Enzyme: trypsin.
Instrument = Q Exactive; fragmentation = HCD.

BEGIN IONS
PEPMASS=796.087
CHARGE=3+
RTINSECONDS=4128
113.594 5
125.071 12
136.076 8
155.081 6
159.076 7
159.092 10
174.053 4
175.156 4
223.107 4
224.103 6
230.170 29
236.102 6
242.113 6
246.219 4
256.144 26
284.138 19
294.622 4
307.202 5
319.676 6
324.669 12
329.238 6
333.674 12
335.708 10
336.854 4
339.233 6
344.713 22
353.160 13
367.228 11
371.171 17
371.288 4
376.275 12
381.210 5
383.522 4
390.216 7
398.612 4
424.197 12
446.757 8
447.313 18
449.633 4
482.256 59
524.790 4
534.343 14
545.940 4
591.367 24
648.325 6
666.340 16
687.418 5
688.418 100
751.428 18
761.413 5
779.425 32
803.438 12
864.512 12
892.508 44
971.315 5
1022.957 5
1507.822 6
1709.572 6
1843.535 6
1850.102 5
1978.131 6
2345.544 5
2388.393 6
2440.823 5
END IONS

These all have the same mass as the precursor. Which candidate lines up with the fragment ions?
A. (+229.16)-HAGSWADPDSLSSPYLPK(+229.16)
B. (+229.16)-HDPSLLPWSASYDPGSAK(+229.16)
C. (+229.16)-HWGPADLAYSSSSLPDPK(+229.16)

The answer is B, (+229.16)-HDPSLLPWSASYDPGSAK(+229.16).

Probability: 99%
Peak assignments: 136.076 immonium Y, 155.081 int PG, 159.076 int SA, 159.092 immonium W, 224.103 int PGS-H2O, 230.170 intact tag, 242.113 int PGS, 256.144 int PW-CO, 284.138 int PW, 324.669 b4-H2O²⁺, 333.674 b4²⁺, 335.708 y5-H2O²⁺, 339.233 a1, 344.713 y5²⁺, 353.160 int PWS-H2O, 367.228 b1, 371.171 int PWS, 376.275 y1, 381.210 b5-H2O²⁺, 390.216 b5²⁺, 446.757 b6²⁺, 447.313 y2, 482.256 b2, 534.343 y3, 591.367 y4, 648.325 b4-H2O, 666.340 b4, 688.418 y5, 751.428 a5, 761.413 b5-H2O, 779.425 b5, 803.438 y6, 864.512 a6, 892.508 b6